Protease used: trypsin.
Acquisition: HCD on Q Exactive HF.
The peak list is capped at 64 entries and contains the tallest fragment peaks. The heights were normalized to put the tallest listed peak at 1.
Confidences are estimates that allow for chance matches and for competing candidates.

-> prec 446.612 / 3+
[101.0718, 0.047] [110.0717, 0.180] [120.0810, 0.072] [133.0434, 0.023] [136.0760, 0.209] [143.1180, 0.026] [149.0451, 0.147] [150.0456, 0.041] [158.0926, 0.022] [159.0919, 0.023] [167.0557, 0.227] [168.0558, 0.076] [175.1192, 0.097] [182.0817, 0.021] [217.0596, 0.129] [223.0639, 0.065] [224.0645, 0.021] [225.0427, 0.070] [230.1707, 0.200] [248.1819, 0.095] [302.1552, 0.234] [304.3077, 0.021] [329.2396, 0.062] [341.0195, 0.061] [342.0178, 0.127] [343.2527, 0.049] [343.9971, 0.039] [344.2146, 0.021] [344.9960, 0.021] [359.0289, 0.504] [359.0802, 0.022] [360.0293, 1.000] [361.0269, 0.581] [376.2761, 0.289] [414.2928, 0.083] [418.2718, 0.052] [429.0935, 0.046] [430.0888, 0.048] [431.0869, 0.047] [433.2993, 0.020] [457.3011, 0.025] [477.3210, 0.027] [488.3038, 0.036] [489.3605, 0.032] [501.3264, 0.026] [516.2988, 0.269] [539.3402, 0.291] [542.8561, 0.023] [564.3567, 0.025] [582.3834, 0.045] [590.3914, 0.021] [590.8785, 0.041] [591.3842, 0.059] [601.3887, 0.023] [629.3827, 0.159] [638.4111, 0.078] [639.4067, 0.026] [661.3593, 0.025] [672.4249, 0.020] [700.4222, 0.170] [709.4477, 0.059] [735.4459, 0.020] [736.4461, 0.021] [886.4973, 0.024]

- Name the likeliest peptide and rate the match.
  [TMT6plex]-SQALAVYK[TMT6plex]
P(correct): 0.99
Also possible: -

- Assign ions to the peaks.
  101.0718 Imm-Q; 136.0760 Imm-Y; 230.1707 cleaved tag; 376.2761 y1; 488.3038 a3; 516.2988 b3; 539.3402 y2; 601.3887 a4; 629.3827 b4; 638.4111 y3; 672.4249 a5; 700.4222 b5; 709.4477 y4

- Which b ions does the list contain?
  b3, b4 and b5.

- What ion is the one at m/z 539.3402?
  It is y2 at m/z 539.3402: the last 2 residues (YK), charge 1+.